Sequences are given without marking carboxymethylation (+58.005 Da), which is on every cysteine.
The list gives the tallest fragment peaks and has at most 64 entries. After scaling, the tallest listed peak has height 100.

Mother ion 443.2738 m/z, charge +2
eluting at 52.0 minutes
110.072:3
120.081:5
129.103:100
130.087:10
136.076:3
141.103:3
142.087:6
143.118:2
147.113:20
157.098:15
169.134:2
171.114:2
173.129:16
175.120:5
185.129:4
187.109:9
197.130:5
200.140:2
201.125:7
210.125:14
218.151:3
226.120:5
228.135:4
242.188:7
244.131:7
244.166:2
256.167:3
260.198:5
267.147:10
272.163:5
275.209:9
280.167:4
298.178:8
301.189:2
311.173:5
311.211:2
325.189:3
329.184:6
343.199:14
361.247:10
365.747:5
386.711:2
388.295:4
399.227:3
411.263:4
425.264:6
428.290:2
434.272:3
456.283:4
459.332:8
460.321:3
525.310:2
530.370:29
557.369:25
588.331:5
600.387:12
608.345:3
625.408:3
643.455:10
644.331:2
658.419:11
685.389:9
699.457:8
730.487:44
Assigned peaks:
129.103  y1-H2O
130.087  y1-NH3
147.113  y1
200.140  a2
210.125  b2-H2O
228.135  b2
242.188  y2-H2O
260.198  y2
280.167  internal TPV-H2O
298.178  internal TPV
301.189  a3
311.173  b3-H2O
329.184  b3
361.247  y3
399.227  internal TPVT
411.263  internal PVTL
434.272  parent-H2O++
460.321  y4
525.310  b5
557.369  y5
608.345  b6-H2O
658.419  y6
Ranked matches:
* (+27.99)-AKTPVTLK (prob. 85%)
Modifications: formylation on the N-terminus; Monoisotopic mass: 884.5331 Da; Share of listed intensity explained: 46%; Protein's organism: Homo sapiens; Observed mass: 884.533 Da; Order taken from the database: A1-K2

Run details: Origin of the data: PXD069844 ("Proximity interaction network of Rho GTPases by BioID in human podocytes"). The origin of the sample is Homo sapiens. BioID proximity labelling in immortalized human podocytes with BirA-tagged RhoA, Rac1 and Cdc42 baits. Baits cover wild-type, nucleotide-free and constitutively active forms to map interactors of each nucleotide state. The protease used was trypsin. For these measurements the instrument was Orbitrap Fusion.